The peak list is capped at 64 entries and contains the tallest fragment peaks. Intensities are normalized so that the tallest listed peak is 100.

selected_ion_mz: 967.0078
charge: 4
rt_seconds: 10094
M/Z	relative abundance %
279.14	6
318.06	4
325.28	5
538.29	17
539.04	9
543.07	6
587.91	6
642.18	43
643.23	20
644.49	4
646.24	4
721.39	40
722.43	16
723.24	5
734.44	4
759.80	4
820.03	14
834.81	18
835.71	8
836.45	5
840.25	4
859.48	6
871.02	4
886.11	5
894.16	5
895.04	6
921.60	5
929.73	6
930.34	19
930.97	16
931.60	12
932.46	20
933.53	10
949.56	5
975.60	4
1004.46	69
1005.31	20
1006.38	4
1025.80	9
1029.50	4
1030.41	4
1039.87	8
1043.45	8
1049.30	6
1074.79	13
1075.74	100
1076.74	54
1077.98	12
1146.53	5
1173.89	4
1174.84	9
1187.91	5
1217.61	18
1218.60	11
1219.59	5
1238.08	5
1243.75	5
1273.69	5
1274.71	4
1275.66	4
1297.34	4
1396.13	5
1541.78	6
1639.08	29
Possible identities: {"[Acetyl]-M[Oxidation]QPQVPQFGAM[Oxidation]PQMAAAPVAAPVAGAVVPGSLPTFK[TMT6plex]": "weak, 50%", "[Acetyl]-M[Oxidation]QPQVPQFGAMPQM[Oxidation]AAAPVAAPVAGAVVPGSLPTFK[TMT6plex]": "weak, 40%"}
Protein: GTP-binding nuclear protein (PAPYR_169, A0ABQ8UYU6) | Species: Paratrimastix pyriformis | Neutral mass: 3864.002 Da
Fragment assignments for the leading candidate: 318.06 b2, 538.29 y8^2+, 587.91 y9^2+, 642.18 b5, 643.23 b5 iso1, 721.39 y4, 834.81 y5, 835.71 y5 iso1, 921.60 y6, 930.34 b17^2+, 1004.46 y19^2+, 1039.87 y20^2+, 1075.74 y8, 1076.74 y8 iso1, 1174.84 y9, 1273.69 y10, 1274.71 y10 iso1

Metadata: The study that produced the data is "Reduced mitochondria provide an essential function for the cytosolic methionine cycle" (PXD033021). The specimen is from Paratrimastix pyriformis. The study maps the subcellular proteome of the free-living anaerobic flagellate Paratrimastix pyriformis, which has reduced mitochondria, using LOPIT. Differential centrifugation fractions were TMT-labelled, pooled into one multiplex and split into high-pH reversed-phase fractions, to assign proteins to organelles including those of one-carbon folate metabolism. Recorded for this sample: material: cells; tmt channels: differential centrifugation subcellular fractions (LOPIT). The proteins were cleaved with trypsin. MS instrument: Orbitrap Fusion | fragmentation: CID. Fragment tolerance: 0.5 m/z.